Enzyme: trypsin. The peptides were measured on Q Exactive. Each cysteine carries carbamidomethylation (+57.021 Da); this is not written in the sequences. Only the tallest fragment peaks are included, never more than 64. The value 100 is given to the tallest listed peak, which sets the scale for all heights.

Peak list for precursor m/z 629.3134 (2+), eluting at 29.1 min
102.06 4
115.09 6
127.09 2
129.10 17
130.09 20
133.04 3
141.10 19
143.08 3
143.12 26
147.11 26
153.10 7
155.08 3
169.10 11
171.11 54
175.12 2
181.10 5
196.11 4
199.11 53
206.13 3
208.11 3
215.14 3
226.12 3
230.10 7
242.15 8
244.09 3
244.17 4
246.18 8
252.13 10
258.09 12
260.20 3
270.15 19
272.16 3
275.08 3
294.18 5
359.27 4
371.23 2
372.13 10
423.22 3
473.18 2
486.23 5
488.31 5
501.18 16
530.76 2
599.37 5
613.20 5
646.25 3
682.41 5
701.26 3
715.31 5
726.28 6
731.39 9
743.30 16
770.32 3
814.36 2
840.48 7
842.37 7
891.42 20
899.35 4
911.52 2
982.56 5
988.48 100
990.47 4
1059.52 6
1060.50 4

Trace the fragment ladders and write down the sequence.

The precursor at m/z 629.3134 with charge 2+ has a neutral mass of 1256.612 Da.

Beginning at water plus a proton (19.018), read the y ions from the C-terminus:
y1 147.11: +128.09 = K
y2 246.18: +99.07 = V
y3 359.27: +113.09 = L/I
y4 488.31: +129.04 = E
y6 731.39: +243.08 = perhaps D + Q, or E + N (order unknown)
y7 891.42: +160.03 = C(+57.02)
y8 988.48: +97.06 = P
y9 1059.52: +71.04 = A
Remaining mass between the last y ion and MH+: 198.10 = perhaps P + T (order unknown)

b series (read from the N-terminus; start 1.007, a proton):
b2 199.11: +198.10 = perhaps P + T (order unknown)
b3 270.15: +71.04 = A
b 770.32: +500.17 = a gap, not read here

Result: {198.10}APC{243.08}ELVK, incomplete where a mass is shown. Read L as L or I.

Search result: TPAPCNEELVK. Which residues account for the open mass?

- TP: calculated 198.100, observed 198.10
- NE: calculated 243.086, observed 243.08
Total: 1256.607 Da calculated, 1256.612 Da from the precursor.

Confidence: 0.99
Peak identities:
147.11: y1
246.18: y2
359.27: y3
488.31: y4
731.39: y6
891.42: y7
988.48: y8
1059.52: y9
199.11: b2
270.15: b3
770.32: b7
129.10: y1-18
130.09: y1-17
486.23: y8-17^2+
181.10: b2-18
252.13: b3-18
171.11: a2
242.15: a3
141.10: internal-PA-28
169.10: internal-PA
230.10: internal-PC-28
244.09: internal-NE
258.09: internal-PC
275.08: internal-CN
372.13: internal-PCN
501.18: internal-PCNE
743.30: internal-PCNEEL
102.06: imm E
133.04: imm C(cam)